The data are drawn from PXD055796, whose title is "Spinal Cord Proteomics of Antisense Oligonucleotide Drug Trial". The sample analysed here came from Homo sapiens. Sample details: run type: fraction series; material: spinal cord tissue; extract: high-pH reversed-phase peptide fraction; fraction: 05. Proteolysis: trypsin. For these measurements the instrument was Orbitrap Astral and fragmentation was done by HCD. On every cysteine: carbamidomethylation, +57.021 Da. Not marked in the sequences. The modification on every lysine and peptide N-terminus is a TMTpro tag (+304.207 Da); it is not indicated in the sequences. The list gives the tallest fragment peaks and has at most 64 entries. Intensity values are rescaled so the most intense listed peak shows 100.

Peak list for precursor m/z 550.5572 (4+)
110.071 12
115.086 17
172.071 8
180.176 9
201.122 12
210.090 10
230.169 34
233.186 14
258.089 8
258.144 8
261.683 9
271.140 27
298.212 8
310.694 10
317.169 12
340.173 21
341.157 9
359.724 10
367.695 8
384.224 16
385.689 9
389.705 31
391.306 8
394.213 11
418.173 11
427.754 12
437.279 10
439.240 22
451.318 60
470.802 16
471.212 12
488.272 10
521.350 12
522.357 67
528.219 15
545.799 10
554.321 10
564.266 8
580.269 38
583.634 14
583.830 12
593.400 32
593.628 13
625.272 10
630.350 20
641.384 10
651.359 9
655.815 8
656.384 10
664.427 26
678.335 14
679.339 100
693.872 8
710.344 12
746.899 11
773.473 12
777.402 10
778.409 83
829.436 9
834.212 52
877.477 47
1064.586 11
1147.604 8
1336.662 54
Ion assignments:
mz,ion
451.32,y1
522.36,y2
261.68,y2(2+)
593.40,y3
664.43,y4
583.83,y10(2+)
580.27,b2
679.34,b3
778.41,b4
877.48,b5
1147.60,b9
172.07,internal GGG
258.14,internal GIS
271.14,internal VGGG
298.21,internal VVV
Peptide candidates: {"CDVVVVGGGISGMAAAK": "near certain, 99%"}
Calculated mass: 2198.2048 Da | Precursor error: -2.3 ppm | Intensity explained: 43% | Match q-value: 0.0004 | Protein: Amine oxidase [flavin-containing] B (MAOB, P27338) | Position in protein: 5-21 | Organism: Homo sapiens